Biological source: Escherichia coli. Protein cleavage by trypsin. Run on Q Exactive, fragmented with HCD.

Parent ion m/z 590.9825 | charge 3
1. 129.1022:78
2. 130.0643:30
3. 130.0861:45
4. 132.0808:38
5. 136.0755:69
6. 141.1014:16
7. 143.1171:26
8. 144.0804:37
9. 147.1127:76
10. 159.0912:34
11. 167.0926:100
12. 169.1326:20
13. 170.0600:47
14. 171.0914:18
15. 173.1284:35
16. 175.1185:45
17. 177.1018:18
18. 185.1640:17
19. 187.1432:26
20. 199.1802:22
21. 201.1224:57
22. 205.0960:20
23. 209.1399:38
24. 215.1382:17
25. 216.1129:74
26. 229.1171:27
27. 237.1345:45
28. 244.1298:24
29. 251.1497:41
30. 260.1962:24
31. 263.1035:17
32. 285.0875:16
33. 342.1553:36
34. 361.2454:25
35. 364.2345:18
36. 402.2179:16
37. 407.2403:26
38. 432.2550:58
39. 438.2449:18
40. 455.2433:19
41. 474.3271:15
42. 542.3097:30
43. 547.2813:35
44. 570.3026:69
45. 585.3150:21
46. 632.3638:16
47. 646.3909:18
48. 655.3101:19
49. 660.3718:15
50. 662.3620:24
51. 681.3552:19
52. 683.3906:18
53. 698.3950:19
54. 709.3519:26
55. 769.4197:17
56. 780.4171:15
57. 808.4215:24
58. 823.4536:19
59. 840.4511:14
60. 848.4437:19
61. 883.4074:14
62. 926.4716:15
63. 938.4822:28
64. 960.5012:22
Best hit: HVLGYLQDFLFH[Carbamidomethyl]PK
Probability: 75%
Fragment assignments: y1-H2O = 129.1022; y1-NH3 = 130.0861; immonium Y = 136.0755; y1 = 147.1127; a2 = 209.1399; b2 = 237.1345; b4 = 407.2403; y3 = 438.2449; internal LFH[Carbamidomethyl] = 455.2433; a5 = 542.3097; b5 = 570.3026; y4 = 585.3150; b6 = 683.3906; y5 = 698.3950; b8 = 926.4716; y7 = 960.5012